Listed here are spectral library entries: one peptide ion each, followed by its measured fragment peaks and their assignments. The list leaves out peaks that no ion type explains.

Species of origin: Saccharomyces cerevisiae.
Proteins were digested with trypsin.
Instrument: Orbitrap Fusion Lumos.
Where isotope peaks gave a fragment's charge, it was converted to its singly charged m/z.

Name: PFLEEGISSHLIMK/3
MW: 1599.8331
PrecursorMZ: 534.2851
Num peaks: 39
215.139 17 int. LE-CO
217.134 71 a2
233.165 20 int. FL-CO
243.134 17 int. LE
245.129 42 b2
260.143 5 y2-H2O
261.160 13 int. FL
278.154 26 y2
312.131 6 int. SSH
316.115 6 int. EEG
338.184 5 int. SHL
358.214 12 b3
390.203 5 int. FLE
391.238 13 y3
425.215 14 int. ISSH
429.199 6 int. LEEG
451.266 4 int. SHLI
487.256 13 b4
504.322 18 y4
548.796 7 y10-H2O²⁺
616.298 4 b5
641.382 20 y5
645.324 5 a6
673.320 24 b6
728.413 26 y6
797.437 4 y7-H2O
815.445 100 y7
928.527 10 y8
985.550 47 y9
1069.532 7 a10
1079.518 7 b10-H2O
1096.581 3 y10-H2O
1097.529 36 b10
1114.592 51 y10
1210.611 22 b11
1225.626 19 y11-H2O
1243.634 41 y11
1356.720 29 y12
1503.789 20 y13
Probability correct: 0.99

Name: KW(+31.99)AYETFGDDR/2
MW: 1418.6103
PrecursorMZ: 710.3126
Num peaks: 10
290.146 71 y2
418.209 10 b3
462.197 8 y4
609.264 12 y5
839.354 28 y7
1002.417 67 y8
1073.454 100 y9
1130.483 12 b9
1274.498 39 y10-NH3
1291.527 31 y10
Probability correct: 0.90